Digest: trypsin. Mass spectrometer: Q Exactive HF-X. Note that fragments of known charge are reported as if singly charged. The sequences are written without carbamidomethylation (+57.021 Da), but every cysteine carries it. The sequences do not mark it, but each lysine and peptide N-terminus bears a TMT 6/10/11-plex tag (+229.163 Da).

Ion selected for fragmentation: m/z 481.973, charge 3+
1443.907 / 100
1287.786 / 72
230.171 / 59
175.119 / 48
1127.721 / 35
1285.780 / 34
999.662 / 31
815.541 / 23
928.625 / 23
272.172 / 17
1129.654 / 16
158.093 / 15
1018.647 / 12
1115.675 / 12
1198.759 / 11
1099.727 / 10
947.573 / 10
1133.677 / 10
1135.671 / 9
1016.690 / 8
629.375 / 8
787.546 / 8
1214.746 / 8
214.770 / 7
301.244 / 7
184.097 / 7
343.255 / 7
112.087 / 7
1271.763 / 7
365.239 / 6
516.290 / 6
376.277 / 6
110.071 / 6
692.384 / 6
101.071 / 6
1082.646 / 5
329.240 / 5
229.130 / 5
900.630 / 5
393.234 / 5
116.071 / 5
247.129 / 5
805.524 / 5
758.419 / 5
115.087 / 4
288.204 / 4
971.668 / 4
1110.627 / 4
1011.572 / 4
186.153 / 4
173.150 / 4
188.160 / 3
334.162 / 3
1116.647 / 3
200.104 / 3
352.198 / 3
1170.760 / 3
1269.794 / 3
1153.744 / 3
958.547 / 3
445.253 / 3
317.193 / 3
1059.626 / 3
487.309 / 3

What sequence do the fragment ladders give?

The precursor sits at m/z 481.973 with charge 3+, so the neutral mass is 1442.897 Da.

y ladder, read from the C-terminal end, beginning with water plus a proton (19.018):
y1 175.119: +156.101 = R
y3 317.193: +142.074 = tentatively A + A
y4 445.253: +128.060 = Q
y5 516.290: +71.037 = A
y6 629.375: +113.085 = L/I
y7 758.419: +129.044 = E
y8 1115.675: +357.256 = K(+229.16)
The gap from the last y ion to the whole peptide (MH+) is 328.23, which corresponds to V with the terminal +229.16

b series, read from the N-terminus, beginning at a proton (1.007):
b1 329.240: +328.233 = V with the terminal +229.16
b3 815.541: +486.301 = perhaps E + K(+229.16) (order unknown)
b4 928.625: +113.084 = L/I
b5 999.662: +71.037 = A
b6 1127.721: +128.059 = Q
b7 1198.759: +71.038 = A
b8 1269.794: +71.035 = A
Step from the last b ion to MH+ less water: 156.10 = R

The peptide in the match is VKELAQAAR, at 1442.897 Da by calculation. Caveat: nothing in these steps tells L from I.

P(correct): 99%
Ion assignments:
175.119  y1
317.193  y3
445.253  y4
516.290  y5
629.375  y6
758.419  y7
1115.675  y8
329.240  b1
815.541  b3
928.625  b4
999.662  b5
1127.721  b6
1198.759  b7
1269.794  b8
158.093  y1-NH3
229.130  y2-NH3
301.244  a1
787.546  a3
900.630  a4
971.668  a5
1099.727  a6
1170.760  a7
1443.907  precursor
101.071  immonium Q
112.087  immonium R-NH3
230.171  intact tag